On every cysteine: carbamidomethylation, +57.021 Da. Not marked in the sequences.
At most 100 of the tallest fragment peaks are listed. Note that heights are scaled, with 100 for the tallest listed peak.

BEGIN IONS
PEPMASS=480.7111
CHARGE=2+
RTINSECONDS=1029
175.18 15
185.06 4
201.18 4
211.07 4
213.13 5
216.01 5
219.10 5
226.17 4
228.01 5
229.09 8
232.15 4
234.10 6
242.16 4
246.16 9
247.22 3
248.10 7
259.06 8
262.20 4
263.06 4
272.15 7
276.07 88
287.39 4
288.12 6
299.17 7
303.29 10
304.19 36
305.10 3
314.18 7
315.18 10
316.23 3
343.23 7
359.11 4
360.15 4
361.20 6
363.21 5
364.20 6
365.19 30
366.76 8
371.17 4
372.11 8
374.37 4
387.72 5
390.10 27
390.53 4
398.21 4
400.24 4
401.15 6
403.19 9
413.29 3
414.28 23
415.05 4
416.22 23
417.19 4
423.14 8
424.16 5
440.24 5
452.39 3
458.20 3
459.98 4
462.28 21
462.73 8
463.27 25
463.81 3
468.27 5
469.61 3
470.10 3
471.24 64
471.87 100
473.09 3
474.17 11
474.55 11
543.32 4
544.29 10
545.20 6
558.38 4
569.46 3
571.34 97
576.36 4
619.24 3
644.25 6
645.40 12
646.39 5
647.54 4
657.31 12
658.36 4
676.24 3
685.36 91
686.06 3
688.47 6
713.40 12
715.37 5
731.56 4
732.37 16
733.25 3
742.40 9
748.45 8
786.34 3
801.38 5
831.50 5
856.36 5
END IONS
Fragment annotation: 175.18 [y1 +R] | 304.19 [y2 +E] | 403.19 [y3 +V] | 474.17 [y4 +A] | 571.34 [y5 +P] | 685.36 [y6 +N] | 423.14 [y7^2 +C] | 276.07 [b2 +DC] | 390.10 [b3 +N] | 657.31 [b6 +PAV] | 786.34 [b7 +E] | 372.11 [b3-H2O] | 248.10 [a2] | 471.87 [parent-H2O^2] | 658.36 [b6 iso1]
Best match: DCNPAVER
Confidence: 99%
Modified residues: only the fixed ones
Calculated mass: 959.4131 Da
Mass error: -5.7 ppm
Backbone bonds with an ion: 7 of 7
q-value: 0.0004
Protein match: Phospholipid/glycerol acyltransferase domain-containing protein (AB1Y20_022172, A0AB34JFK2)
Position in protein: 367-374
Taxon: Prymnesium parvum
Observed mass: 959.408 Da

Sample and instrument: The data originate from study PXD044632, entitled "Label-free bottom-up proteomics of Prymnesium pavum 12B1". The sample was taken from Prymnesium parvum. Conditions of this sample: strain: 12B1; material: lyophilized cell pellet; extract: tryptic peptides (urea/SDS lysate). For digestion, trypsin was used. Measured on Orbitrap Fusion (CID). Low-resolution MS/MS; allow 0.5 m/z on fragment masses.